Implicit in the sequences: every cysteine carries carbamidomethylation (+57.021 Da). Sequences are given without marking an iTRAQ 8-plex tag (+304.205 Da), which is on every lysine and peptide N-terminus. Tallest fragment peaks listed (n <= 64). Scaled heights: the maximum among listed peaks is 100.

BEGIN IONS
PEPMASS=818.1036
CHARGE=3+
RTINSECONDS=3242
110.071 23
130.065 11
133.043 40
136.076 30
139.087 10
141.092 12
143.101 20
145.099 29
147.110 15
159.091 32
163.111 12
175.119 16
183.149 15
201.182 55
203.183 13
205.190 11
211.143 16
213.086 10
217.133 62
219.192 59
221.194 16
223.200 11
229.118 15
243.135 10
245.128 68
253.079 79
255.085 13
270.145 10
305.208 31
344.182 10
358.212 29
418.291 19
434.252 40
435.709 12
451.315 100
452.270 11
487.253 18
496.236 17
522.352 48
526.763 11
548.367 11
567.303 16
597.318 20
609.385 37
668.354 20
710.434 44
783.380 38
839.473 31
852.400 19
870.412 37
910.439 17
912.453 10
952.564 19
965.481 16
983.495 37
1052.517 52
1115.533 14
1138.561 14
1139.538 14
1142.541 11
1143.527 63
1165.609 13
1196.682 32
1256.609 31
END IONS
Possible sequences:
1. EYADSLCIPFLETSAK, secure, 99%
Modifications: only the fixed ones
Monoisotopic mass: 2451.2817 Da
Precursor error: +3.0 ppm
Intensity explained: 46%
Bonds covered: 14 of 15
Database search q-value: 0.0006
Residues whose order the peaks leave open: P9-F10
Peak identities: 451.32 y1; 1143.53 b7; 522.35 y2; 710.43 y4; 434.25 b1; 133.04 immonium C(cam); 783.38 b4; 870.41 b5; 983.50 b6; 609.39 y3; 1196.68 y8; 1256.61 b8; 839.47 y5; 136.08 immonium Y; 358.21 IPF internal; 668.35 b3; 597.32 b2; 952.56 y6; 852.40 b5-H2O; 487.25 PFLE internal; 965.48 b6-H2O; 1115.53 a7; 344.18 LET internal

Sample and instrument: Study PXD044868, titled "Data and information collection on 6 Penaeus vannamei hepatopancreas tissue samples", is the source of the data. The specimen is from Penaeus vannamei. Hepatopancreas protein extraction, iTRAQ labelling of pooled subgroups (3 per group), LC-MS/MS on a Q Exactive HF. Experimental condition: material: hepatopancreas; treatment: white spot syndrome virus infection; time: 12 h post infection. For digestion, trypsin was used. Acquisition was done on Q Exactive HF.